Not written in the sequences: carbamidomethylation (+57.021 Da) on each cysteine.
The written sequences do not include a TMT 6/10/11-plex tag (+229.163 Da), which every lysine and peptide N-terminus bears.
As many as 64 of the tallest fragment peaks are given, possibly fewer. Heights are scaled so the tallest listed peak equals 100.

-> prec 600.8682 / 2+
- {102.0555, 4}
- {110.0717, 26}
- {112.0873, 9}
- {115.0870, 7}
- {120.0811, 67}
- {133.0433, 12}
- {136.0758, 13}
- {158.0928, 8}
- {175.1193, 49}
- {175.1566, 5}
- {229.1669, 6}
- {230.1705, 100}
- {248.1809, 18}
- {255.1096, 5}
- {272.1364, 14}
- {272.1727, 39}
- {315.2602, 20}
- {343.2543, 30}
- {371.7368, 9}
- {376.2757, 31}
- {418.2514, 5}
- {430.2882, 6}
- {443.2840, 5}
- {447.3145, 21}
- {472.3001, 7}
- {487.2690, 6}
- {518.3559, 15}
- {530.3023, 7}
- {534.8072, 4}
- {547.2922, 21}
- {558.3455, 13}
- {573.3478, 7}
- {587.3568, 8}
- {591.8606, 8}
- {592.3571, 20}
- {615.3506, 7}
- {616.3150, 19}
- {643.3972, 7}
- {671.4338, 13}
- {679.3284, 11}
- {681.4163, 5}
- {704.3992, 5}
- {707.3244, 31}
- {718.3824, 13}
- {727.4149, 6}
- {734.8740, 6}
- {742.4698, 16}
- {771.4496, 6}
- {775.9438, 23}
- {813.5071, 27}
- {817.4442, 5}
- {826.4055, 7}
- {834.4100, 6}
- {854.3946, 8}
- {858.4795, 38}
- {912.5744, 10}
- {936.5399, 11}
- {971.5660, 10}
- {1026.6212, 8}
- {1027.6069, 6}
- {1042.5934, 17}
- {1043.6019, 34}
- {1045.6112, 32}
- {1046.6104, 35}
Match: ISQLAAVNR [almost certain]
Modifications: only the fixed ones
Calculated mass: 1199.7189 Da
Precursor error: +2.4 ppm
Matched intensity: 39%
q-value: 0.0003
Observed mass: 1199.722 Da
Order not fixed by the main ion series: none
Peak identities:
230.17	cleaved tag
175.12	y1
858.48	y8
343.25	b1
813.51	b6
315.26	a1
592.36	prec-NH3 2+
742.47	b5
272.14	y2-NH3
671.43	b4
558.35	b3
912.57	b7
112.09	imm(R-NH3)
158.09	y1-NH3
1026.62	b8
591.86	prec-H2O 2+
643.40	y6
530.30	y5
430.29	b2
771.45	y7

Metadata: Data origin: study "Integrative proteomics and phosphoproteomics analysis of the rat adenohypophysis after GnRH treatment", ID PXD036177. The biological material was derived from Rattus norvegicus. Conditions of this sample: material: adenohypophysis; multiplexed conditions: negative control and GnRH (gonadorelin) treated. Peptides were produced with trypsin as the protease. The measurements used Q Exactive HF as the mass spectrometer and HCD for fragmentation.